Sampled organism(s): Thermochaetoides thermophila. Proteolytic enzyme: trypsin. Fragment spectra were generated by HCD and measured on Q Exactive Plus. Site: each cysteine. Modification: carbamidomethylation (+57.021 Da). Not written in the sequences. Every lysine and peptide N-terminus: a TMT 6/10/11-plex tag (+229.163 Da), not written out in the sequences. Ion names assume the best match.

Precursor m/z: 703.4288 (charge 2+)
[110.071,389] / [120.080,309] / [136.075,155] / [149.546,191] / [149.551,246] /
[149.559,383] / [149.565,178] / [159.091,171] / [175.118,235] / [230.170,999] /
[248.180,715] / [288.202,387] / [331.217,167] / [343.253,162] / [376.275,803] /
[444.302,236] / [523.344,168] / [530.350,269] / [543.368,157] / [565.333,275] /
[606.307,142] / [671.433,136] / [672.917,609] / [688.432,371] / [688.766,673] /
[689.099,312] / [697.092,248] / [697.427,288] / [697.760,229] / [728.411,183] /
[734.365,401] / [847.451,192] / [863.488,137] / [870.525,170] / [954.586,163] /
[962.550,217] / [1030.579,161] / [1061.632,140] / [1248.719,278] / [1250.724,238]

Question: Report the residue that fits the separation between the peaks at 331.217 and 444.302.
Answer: Subtraction gives 113.085, which matches the residue mass of leucine or isoleucine (L/I) (113.084).

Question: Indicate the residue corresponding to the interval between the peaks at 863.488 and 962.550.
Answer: Gap 99.062: valine (V), residue mass 99.068.

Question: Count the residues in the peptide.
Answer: Its length is 8 residues.

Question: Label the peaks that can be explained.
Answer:
* 376.28 = y1 +K
* 863.49 = y5
* 962.55 = y6 +V
* 331.22 = b1 +T
* 444.30 = b2 +I
* 543.37 = b3 +V
* 671.43 = b4 +Q
* 1030.58 = b7 +MLD
* 230.17 = whole tag

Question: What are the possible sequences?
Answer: TIVQMLDK
Assignment confidence: confident, 99%

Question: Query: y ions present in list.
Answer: y1, y5 and y6.

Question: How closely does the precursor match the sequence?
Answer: Computed m/z 703.4281, giving +1.0 ppm error.

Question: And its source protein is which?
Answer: HECT-type E3 ubiquitin transferase (CTHT_0005350, G0RY44, Chaetomium thermophilum), residues 3106 to 3113.

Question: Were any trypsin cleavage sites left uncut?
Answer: No.